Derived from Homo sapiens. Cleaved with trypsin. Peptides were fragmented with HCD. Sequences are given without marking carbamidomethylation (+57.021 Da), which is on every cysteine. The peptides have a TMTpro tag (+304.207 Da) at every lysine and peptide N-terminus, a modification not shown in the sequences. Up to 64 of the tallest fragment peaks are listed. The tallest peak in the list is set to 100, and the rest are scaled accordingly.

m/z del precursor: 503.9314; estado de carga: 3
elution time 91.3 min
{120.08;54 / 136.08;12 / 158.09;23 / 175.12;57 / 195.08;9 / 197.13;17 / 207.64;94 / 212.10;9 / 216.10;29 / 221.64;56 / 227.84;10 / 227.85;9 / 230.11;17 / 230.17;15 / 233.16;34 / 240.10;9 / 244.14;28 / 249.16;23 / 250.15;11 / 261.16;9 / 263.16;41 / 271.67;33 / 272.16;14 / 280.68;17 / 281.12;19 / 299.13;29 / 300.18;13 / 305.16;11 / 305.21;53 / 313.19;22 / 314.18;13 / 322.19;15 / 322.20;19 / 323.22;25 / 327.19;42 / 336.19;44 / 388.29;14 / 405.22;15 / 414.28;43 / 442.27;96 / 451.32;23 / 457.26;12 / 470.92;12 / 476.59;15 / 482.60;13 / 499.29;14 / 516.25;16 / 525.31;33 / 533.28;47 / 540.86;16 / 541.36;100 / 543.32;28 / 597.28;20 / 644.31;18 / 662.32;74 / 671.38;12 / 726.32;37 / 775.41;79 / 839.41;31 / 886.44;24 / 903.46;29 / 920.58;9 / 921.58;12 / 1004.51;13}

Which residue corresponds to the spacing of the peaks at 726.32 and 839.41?
Delta = 113.09; match: leucine or isoleucine (L/I) (residue mass 113.08).

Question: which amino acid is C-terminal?
Arginine, written R.

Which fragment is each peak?
120.08,Imm-F
158.09,y1-NH3
175.12,y1
221.64,b1(2+)
263.16,b2-H2O(2+)
272.16,b2(2+)
305.16,y2-NH3
305.21,tag ion
322.19,y2
327.19,b3-H2O(2+)
336.19,b3(2+)
405.22,y3-CH4SO
414.28,a1
442.27,b1
457.26,b5(2+)
482.60,precursor-CH4SO(3+)
525.31,b2-H2O
533.28,y4-CH4SO
543.32,b2
597.28,y4
662.32,y5-CH4SO
671.38,b3
726.32,y5
775.41,y6-CH4SO
839.41,y6
903.46,y7-CH4SO
1004.51,y8-CH4SO

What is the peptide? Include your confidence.
* HTQLEQM(+15.99)FR | very high, 99%

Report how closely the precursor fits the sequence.
The computed m/z is 503.9316; the error is therefore -0.4 ppm.

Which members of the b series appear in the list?
b1, b2, b3 and b5.

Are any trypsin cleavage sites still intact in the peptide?
Missed cleavages: none.